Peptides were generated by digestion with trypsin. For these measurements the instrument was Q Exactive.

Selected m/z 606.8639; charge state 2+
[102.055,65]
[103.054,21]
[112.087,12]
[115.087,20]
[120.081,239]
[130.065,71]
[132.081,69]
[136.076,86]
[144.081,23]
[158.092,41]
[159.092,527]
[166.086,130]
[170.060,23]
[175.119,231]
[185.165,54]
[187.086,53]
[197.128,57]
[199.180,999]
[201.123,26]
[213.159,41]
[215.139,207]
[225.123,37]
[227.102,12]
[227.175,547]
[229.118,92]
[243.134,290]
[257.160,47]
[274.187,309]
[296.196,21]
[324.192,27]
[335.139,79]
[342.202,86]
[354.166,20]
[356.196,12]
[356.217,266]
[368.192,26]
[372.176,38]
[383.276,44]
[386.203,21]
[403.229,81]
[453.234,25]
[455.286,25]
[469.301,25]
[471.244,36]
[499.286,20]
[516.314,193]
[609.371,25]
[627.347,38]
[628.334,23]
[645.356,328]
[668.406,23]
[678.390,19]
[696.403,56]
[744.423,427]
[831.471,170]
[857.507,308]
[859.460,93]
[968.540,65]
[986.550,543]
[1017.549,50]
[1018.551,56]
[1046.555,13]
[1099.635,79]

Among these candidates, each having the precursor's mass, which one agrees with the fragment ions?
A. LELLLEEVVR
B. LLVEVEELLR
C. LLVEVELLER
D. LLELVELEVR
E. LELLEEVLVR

Option D, LLELVELEVR.

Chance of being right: 0.99
Peak identities: {"199.180": "a2", "227.175": "b2", "986.550": "y8", "744.423": "y6", "645.356": "y5", "274.187": "y2", "857.507": "y7", "243.134": "int(LE)", "356.217": "b3", "175.119": "y1", "215.139": "int(LE-CO)", "516.314": "y4", "229.118": "int(VE)", "342.202": "int(ELV)", "403.229": "y3", "1099.635": "y9", "968.540": "y8-H2O", "102.055": "imm E", "185.165": "int(LV-CO)", "257.160": "y2-NH3", "213.159": "int(LV)", "158.092": "y1-NH3", "372.176": "int(ELE)", "627.347": "y5-H2O", "225.123": "int(LE-H2O)", "471.244": "int(ELVE)", "324.192": "int(ELV-H2O)", "201.123": "int(VE-CO)", "455.286": "int(LELV)", "469.301": "b4", "628.334": "y5-NH3", "386.203": "y3-NH3", "499.286": "y4-NH3", "354.166": "int(ELE-H2O)", "112.087": "imm R-NH3"}